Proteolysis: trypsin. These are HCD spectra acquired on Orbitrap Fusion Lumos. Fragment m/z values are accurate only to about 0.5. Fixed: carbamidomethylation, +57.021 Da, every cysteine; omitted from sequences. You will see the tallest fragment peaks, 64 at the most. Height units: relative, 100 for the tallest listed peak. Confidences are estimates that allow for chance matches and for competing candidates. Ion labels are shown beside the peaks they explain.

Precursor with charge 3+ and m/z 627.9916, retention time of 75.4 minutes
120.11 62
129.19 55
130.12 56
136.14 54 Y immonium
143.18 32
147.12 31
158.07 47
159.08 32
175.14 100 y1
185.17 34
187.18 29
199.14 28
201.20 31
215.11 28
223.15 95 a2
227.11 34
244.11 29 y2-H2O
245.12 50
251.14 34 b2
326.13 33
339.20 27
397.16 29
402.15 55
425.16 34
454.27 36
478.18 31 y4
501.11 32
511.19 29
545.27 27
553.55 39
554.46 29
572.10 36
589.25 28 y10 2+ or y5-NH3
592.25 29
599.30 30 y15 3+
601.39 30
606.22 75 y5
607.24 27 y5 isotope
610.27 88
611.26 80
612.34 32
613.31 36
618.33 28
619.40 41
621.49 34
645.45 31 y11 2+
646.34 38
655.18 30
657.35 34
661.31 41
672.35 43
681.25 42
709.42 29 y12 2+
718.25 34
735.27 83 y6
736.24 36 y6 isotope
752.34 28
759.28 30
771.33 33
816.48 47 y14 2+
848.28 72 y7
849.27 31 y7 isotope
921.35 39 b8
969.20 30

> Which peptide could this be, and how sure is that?
SYVDKIQSILEQESSR
Confidence: almost certain, 99%

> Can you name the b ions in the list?
b2 and b8.

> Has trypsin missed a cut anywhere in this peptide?
1 in total, after K5.